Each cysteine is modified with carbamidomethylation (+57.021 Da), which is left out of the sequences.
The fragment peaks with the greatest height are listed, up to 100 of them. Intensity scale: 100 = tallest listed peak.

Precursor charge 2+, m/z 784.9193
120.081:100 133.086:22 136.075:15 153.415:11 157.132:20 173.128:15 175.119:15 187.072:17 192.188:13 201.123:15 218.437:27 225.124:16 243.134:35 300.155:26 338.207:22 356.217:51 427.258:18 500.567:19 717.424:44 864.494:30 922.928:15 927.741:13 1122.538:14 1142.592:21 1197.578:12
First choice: (fo)-ITLADYFGASLLTR, 40%; or something else, 60%
Observed mass: 1567.824 Da
Interpreted peaks:
- 120.081: imm. F
- 136.075: imm. Y
- 173.128: int SL-CO
- 175.119: y1
- 187.072: int AD
- 201.123: int SL
- 225.124: b2-H2O
- 243.134: b2
- 300.155: int LAD
- 338.207: b3-H2O
- 356.217: b3
- 427.258: b4
- 717.424: y7
- 864.494: y8
- 1142.592: y10

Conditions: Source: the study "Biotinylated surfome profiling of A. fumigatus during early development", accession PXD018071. Sample species: Aspergillus fumigatus CEA10. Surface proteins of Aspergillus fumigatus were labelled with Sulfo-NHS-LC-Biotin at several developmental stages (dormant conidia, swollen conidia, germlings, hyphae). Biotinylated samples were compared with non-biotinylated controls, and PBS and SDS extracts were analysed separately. Experimental condition: strain: CEA10; extract: SDS buffer extract. The proteins were cleaved with trypsin. Note that the instrument was Q Exactive HF.